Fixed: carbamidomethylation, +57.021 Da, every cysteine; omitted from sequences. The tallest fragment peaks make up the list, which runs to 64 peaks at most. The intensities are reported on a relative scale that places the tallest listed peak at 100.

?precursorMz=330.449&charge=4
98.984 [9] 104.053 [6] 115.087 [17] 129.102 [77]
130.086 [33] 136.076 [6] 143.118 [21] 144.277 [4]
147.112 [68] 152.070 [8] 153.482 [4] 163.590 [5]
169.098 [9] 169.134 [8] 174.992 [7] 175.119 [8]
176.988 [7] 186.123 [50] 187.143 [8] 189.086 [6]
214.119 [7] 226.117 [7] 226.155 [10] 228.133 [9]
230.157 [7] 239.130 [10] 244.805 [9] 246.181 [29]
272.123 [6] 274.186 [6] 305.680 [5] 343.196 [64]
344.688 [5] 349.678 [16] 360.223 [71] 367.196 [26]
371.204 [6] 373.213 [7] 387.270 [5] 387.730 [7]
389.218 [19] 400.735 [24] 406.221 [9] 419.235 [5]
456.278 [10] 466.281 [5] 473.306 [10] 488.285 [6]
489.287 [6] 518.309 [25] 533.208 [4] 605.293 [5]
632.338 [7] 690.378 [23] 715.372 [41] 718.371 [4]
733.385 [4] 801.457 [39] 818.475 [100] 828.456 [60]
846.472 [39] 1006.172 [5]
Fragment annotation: 129.102: y1-H2O | 130.086: y1-NH3 | 136.076: imm. Y | 147.112: y1 | 186.123: internal-NV-CO | 214.119: internal-NV | 226.155: b2 | 228.133: internal-IN | 246.181: y2 | 343.196: y3-NH3 | 360.223: y3 | 367.196: b6²⁺ | 371.204: b3-H2O | 389.218: b3 | 456.278: y4-NH3 | 473.306: y4 | 605.293: internal-PYKDT | 632.338: b5 | 715.372: b6-H2O | 718.371: internal-PYKDTL | 733.385: b6 | 818.475: a7 | 828.456: b7-H2O | 846.472: b7
Hits: {"KPYKDTLINVK": 0.99}
Elemental formula: C61H103N15O17; Cleavages seen: 8 of 10; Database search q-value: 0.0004; Precursor neutral mass: 1317.767 Da; Order not shown by the fragments: K1-P2, K4-D5

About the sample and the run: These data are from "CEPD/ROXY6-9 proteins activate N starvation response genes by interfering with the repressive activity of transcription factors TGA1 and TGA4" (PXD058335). Sample: Arabidopsis thaliana. Recorded for this sample: strain: Col-0; material: root; treatment: biotin 150 µM, 1 h; extract: streptavidin pull-down of biotinylated proteins. Digest: trypsin. Source instrument: Q Exactive HF. Multiply charged fragments may be listed at their singly charged m/z, since the data were charge-deconvoluted.